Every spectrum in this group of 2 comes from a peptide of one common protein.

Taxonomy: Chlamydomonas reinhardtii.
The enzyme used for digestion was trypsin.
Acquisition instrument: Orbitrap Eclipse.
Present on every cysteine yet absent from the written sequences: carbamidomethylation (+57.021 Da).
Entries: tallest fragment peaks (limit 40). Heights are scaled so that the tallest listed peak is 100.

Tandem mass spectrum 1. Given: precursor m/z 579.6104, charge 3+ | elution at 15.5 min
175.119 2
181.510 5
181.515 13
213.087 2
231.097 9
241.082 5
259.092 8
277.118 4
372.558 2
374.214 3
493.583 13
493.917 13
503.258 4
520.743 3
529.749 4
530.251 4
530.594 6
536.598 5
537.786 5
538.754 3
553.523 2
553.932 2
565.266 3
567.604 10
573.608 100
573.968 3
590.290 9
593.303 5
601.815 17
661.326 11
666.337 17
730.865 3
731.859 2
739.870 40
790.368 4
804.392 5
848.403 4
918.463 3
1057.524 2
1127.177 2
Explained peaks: y1 (175.119), a2 (231.097), b2-18 (241.082), b2 (259.092), internal-EF (277.118), y3 (374.214), y12^3 (493.583), y12^3 13C (493.917), y4 (503.258), b8-18^2 (529.749), b8-18^2 13C (530.251), y13^3 (536.598), y9^2 (537.786), b8^2 (538.754), b9-18^2 (565.266), precursor-18^3 (573.608), y5 (590.290), y10-17^2 (593.303), y10^2 (601.815), y6 (661.326), y11^2 (666.337), y12-18^2 (730.865), y12^2 (739.870), y7 (790.368), y13^2 (804.392), y8 (918.463)
Possible sequences: {"EEFEQRKEASEQAR": 0.99}

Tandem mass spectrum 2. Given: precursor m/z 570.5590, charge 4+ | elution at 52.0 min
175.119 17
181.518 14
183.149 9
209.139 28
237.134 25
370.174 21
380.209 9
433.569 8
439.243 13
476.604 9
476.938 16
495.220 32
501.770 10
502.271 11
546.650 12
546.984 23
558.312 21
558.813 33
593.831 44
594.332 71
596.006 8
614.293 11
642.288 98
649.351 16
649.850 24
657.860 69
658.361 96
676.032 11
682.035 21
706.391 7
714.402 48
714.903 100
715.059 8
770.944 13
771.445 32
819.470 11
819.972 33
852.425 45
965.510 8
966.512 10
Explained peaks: y1 (175.119), a2 (209.139), b2 (237.134), b6^2 (370.174), y6^2 (380.209), y12^3 (476.604), y12^3 13C (476.938), b4 (495.220), y8^2 (501.770), y8^2 13C (502.271), y14^3 (546.650), y9^2 (558.312), y10^2 (593.831), a5 (614.293), b5 (642.288), y11-17^2 (649.351), y11-17^2 13C (649.850), y11^2 (657.860), y11^2 13C (658.361), y12^2 (714.402), y13^2 (770.944), y14^2 (819.470), b7 (852.425), b8 (965.510)
Possible sequences: {"HVEEFPLLQALKDREEAVR": 0.99}

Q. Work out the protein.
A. Cilia- and flagella-associated protein 299 (CHLRE_11g482200v5, A0A2K3D8T3).

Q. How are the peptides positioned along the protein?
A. EEFEQRKEASEQAR (62-75), HVEEFPLLQALKDREEAVR (92-110).

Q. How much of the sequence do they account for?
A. Coverage by residue: 33 of 237 (14%).